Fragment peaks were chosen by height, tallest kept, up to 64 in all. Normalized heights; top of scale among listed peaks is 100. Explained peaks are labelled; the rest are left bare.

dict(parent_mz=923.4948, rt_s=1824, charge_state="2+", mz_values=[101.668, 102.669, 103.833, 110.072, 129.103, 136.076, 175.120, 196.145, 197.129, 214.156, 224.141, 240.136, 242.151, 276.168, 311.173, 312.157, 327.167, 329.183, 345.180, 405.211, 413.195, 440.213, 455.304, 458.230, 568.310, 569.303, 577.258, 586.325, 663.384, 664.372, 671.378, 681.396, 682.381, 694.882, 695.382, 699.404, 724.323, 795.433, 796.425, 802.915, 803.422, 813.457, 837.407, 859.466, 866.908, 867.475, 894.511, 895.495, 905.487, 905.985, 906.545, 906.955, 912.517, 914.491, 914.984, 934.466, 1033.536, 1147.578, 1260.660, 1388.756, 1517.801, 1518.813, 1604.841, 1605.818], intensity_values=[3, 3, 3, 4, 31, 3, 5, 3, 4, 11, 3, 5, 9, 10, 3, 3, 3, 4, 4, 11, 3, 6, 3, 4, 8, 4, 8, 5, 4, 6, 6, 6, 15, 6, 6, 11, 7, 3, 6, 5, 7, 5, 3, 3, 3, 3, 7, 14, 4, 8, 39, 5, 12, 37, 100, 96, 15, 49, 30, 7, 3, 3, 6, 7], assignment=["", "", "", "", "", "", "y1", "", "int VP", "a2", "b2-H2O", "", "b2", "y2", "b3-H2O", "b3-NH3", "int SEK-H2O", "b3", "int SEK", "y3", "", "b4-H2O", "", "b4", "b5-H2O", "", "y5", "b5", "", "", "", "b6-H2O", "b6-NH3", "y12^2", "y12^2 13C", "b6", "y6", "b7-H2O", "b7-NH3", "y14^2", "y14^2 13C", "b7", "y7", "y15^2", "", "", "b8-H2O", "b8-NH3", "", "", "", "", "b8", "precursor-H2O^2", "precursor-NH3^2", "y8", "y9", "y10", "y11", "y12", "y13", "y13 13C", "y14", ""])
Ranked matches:
* QLSEKINVPLFGDETR 0.99
Elemental formula: C81H132N22O27; Calculated monoisotopic mass: 1844.9632 Da; Mass error: +6.4 ppm; Intensity explained: 79%; Bonds covered: 14 of 15; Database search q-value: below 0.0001; Measured neutral mass: 1844.975 Da; Order taken from the database: G12-D13

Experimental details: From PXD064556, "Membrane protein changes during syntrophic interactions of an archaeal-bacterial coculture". The study covers Nitratidesulfovibrio vulgaris str. Hildenborough and Methanococcus maripaludis S2. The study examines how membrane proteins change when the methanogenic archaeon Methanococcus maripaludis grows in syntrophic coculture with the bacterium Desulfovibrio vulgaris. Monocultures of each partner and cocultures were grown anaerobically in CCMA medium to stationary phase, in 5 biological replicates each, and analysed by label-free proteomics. Conditions of this sample: treatment: monoculture; material: whole cells; medium: CCMA medium, anaerobic, 37 °C; time: stationary phase. Protease used: trypsin. Measured on Orbitrap Exploris 480 (HCD).